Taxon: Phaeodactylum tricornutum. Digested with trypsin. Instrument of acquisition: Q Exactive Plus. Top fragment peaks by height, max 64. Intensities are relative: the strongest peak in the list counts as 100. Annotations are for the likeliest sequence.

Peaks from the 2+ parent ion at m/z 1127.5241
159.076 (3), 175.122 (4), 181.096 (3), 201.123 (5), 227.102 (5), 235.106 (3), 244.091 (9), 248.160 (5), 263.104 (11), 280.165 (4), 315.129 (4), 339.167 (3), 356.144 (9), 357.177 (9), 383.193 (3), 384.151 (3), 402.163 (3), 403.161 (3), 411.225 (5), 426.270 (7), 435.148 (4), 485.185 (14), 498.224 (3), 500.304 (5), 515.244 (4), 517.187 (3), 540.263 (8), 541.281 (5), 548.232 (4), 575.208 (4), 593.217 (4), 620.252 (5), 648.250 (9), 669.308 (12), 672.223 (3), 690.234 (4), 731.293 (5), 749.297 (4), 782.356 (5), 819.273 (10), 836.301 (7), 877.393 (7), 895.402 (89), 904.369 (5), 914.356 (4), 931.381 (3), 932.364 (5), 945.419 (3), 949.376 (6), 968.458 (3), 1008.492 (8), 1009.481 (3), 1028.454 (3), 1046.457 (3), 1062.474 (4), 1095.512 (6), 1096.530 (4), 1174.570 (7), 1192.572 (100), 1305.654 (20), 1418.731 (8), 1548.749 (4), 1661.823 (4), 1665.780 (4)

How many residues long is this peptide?
20 residues long.

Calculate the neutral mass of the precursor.
Computed: 2253.034 Da. Method: (m/z − 1.00728) × 2.

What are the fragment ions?
159.076 SA internal | 201.123 SI internal | 227.102 PE internal | 235.106 DF-CO internal | 244.091 NE internal | 248.160 y2 | 263.104 DF internal | 315.129 ANE internal | 339.167 NEL-H2O internal | 356.144 PEE internal | 357.177 NEL internal | 402.163 SANE internal | 411.225 y3 | 435.148 b4 | 485.185 PEEE internal | 540.263 y4 | 575.208 b6-H2O | 593.217 b6 | 648.250 PEEEY internal | 669.308 y5 | 690.234 b7-NH3 | 749.297 PEEEYT internal | 819.273 b8-NH3 | 836.301 b8 | 877.393 y7-H2O | 895.402 y7 | 931.381 b9-H2O | 932.364 b9-NH3 | 949.376 b9 | 1008.492 y8 | 1062.474 b10 | 1095.512 y9 | 1174.570 y10-H2O | 1192.572 y10 | 1305.654 y11 | 1418.731 y12 | 1661.823 y14

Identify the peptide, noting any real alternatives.
  GDFDSANELLPSIPEEEYTK | 0.99

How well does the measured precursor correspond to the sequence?
The error is +0.5 ppm, given a calculated m/z of 1127.5235.

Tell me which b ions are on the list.
b4, b6, b8, b9 and b10.

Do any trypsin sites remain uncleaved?
None.